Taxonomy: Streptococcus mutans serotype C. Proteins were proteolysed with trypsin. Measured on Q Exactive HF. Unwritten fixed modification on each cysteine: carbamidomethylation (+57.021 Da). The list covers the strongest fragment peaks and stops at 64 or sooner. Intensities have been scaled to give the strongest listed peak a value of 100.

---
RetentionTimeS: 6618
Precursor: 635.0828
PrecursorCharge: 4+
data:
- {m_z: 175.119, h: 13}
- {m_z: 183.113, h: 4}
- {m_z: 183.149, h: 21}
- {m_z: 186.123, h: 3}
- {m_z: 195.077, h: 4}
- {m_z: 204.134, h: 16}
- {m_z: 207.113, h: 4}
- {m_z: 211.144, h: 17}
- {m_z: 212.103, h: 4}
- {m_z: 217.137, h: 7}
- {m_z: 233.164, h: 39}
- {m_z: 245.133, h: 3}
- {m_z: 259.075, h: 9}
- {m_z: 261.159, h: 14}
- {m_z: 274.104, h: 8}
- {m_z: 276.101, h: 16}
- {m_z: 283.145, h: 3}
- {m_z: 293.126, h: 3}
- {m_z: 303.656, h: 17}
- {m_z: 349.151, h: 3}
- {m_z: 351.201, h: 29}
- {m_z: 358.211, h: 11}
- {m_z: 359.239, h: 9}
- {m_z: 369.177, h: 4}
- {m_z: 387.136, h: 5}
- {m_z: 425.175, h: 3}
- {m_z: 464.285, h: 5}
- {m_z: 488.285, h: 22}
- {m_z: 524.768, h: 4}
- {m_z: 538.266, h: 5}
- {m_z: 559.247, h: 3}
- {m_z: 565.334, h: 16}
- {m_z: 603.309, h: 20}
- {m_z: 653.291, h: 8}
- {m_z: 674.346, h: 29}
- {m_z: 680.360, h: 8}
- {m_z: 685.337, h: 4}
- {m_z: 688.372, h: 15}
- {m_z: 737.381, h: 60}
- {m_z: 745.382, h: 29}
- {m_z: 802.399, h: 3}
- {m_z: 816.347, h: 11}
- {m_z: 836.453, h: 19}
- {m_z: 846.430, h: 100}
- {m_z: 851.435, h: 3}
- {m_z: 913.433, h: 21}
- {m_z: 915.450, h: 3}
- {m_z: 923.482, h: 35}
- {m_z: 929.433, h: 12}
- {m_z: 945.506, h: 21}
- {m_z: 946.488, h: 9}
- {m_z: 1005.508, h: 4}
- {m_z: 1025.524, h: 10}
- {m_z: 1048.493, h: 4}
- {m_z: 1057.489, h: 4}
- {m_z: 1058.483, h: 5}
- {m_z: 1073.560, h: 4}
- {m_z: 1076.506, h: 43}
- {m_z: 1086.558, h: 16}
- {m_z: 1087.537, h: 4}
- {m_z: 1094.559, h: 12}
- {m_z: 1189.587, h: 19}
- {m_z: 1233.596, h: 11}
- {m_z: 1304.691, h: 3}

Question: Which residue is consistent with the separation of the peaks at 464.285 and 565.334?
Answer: The distance between the peaks is 101.049, which fits the residue mass of threonine (T), 101.048.

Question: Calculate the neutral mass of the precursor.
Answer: It is 2536.302 Da, since (m/z − 1.00728) × 4 gives that value.

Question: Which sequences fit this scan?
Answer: FKQVNAYATAPLFYSVGDTLFGK
Est. probability: 99%

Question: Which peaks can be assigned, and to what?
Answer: y2 (204.13), y3 (351.20), y4 (464.29), y5 (565.33), y6 (680.36), y7 (737.38), y8 (836.45), y9 (923.48), b6 (688.37), b7 (851.44), b10 (1094.56), b12 (1304.69), y2-18 (186.12), b9-18 (1005.51), internal GDT (274.10), internal NAY (349.15), internal PLF (358.21)

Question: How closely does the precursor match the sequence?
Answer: Compared with the calculated m/z (635.0823), the error amounts to +0.7 ppm.

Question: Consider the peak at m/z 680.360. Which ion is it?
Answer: m/z 680.360 is identified as y6, representing the last 6 residues (DTLFGK), charge 1+.

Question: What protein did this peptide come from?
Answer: Maltose/maltodextrin ABC transporter, sugar-binding protein MalX (malX, Q8DT28), residues 176 to 198.

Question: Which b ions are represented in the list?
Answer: b6, b7, b10 and b12.